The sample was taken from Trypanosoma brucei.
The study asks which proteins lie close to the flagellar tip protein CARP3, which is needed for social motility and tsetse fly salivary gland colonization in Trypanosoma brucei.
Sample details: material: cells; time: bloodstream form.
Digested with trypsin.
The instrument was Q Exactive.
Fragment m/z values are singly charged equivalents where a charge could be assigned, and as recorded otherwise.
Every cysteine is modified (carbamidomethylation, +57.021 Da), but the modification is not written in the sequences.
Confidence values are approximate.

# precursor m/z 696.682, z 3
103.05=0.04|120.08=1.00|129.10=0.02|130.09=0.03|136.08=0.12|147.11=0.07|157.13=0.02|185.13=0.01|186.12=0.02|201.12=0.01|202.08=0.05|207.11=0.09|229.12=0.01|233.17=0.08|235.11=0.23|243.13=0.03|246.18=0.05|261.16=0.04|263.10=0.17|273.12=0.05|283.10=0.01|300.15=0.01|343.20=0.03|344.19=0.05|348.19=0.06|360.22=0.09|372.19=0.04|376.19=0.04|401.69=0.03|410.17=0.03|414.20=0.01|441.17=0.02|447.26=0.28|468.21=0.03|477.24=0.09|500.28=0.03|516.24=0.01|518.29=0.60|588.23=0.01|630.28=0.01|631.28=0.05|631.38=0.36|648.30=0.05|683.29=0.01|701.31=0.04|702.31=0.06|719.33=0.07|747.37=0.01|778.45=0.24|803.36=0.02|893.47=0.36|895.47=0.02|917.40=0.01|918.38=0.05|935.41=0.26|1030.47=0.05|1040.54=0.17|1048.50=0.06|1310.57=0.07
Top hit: YALEGNATDLFDFIASNVK, very strong
Modifications: none
Elemental formula: C95H142N22O31
Calculated mass: 2087.0211 Da
Explained intensity: 93%
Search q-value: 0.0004
Stretches of unproven order: Y1-A2, G5-N6, T8-D9
Ions assigned:
y1 147.11
y2 246.18
y3 360.22
y4 447.26
y5 518.29
y6 631.38
y7 778.45
y8 893.47
y9 1040.54
b2 235.11
b3 348.19
b4 477.24
b6 648.30
b7 719.33
b9 935.41
b10 1048.50
y1-18 129.10
y1-17 130.09
y3-17 343.20
y5-18 500.28
b5-18 516.24
b6-17 631.28
b7-17 702.31
b8-17 803.36
b9-18 917.40
b9-17 918.38
a2 207.11
int(AL-28) 157.13
int(AL) 185.13
int(DL-28) 201.12
int(SN) 202.08
int(DL) 229.12
int(LF-28) 233.17
int(LE) 243.13
int(LF) 261.16
int(FD) 263.10
int(ASN) 273.12
int(LEG) 300.15
int(ASNV) 372.19
int(DLF) 376.19
int(FDF) 410.17
int(LEGN) 414.20
immonium F 120.08
immonium Y 136.08